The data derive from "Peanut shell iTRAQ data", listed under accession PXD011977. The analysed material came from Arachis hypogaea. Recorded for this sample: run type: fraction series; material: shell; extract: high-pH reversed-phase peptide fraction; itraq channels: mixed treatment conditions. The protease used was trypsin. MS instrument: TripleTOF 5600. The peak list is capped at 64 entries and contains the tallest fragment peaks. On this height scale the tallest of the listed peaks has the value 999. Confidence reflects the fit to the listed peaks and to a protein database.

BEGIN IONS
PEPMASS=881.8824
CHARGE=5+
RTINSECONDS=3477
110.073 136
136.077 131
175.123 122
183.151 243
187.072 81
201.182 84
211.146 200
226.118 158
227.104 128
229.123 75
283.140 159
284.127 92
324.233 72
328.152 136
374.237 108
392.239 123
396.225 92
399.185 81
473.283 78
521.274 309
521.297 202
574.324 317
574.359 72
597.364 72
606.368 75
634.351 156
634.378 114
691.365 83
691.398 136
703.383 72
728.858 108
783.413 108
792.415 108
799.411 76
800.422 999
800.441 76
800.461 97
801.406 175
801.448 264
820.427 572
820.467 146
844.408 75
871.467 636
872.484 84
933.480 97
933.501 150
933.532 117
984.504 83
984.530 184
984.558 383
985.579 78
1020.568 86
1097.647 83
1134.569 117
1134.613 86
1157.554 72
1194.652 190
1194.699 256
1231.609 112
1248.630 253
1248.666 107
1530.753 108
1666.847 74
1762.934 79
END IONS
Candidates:
1. (itraq8)-SELGELSNNPQGLLLEAIHSAGYSGALANPLLAPETALNR - 90%
PTMs: an iTRAQ 8-plex tag on the N-terminus; Monoisotopic mass: 4404.3232 Da; Matched intensity: 63%; Bond coverage: 19 of 39; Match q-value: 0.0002; Neutral mass: 4404.376 Da; Order taken from the database: P10-G12, L13-N29, A37-N39
Ions assigned:
800.422,y7
871.467,y8
820.427,b5
984.558,y9
574.324,y5
1194.699,y11
1248.630,b9
183.151,internal PL-CO
521.297,b2
211.146,internal PL
283.140,internal PQG
691.398,b4
328.152,internal PET
110.073,imm H
136.077,imm Y
227.104,internal PE
392.239,b1
175.123,y1
933.532,b6
634.378,b3
1231.609,b9-NH3
1530.753,b12
783.413,y7-NH3
396.225,internal PQGL
1134.613,b8
1020.568,b7
1097.647,y10
187.072,internal GE
473.283,y4
606.368,a3
703.383,y6
324.233,internal PLL